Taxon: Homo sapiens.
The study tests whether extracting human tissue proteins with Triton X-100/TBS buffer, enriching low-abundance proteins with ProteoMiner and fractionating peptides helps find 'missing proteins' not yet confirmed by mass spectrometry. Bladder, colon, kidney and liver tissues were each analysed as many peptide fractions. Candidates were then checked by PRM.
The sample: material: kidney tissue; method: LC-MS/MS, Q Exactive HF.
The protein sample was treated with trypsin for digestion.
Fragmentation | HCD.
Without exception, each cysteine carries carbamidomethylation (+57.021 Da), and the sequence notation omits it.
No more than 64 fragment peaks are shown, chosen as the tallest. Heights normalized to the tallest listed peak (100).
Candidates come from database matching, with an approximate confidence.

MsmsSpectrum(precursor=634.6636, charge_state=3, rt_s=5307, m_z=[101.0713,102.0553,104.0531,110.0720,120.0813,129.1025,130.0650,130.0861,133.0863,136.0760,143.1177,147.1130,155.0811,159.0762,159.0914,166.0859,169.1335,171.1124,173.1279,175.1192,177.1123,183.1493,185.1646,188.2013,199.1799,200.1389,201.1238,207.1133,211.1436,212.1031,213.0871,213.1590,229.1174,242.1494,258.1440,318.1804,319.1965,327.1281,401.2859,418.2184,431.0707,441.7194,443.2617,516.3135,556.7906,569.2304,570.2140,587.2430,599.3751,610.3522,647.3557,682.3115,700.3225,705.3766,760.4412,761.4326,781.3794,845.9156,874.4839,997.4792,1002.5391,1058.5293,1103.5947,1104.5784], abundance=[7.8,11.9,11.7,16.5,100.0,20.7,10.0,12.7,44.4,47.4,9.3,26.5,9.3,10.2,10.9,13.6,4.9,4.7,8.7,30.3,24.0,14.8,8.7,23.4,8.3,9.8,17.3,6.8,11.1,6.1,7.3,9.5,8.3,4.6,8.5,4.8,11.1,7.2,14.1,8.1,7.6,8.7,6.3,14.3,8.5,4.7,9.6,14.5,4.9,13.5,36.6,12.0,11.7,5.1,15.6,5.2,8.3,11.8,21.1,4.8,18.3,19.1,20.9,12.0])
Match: QTQNDLVTGANLMDIIR
Probability: 0.99
Other possibilities: nothing close
Modifications: none
Formula: C79H136N24O28S
Intensity explained: 30%
Cleavages seen: 10 of 16
Protein: Probable ATP-dependent RNA helicase DDX59 (DDX59, Q5T1V6)
Position in protein: 594-610
Species: Homo sapiens
Observed mass: 1900.969 Da
Residues whose order the peaks leave open: Q1-D5, G9-A10
Marked peaks:
  101.0713 a1
  104.0531 immonium M
  175.1192 y1
  212.1031 b2-H2O
  213.0871 b2-NH3
  258.1440 int(VTG)
  401.2859 y3
  516.3135 y4
  569.2304 b5-H2O
  570.2140 b5-NH3
  587.2430 b5
  647.3557 y5
  682.3115 b6-H2O
  700.3225 b6
  760.4412 y6
  781.3794 b7-H2O
  874.4839 y7
  1002.5391 y9
  1103.5947 y10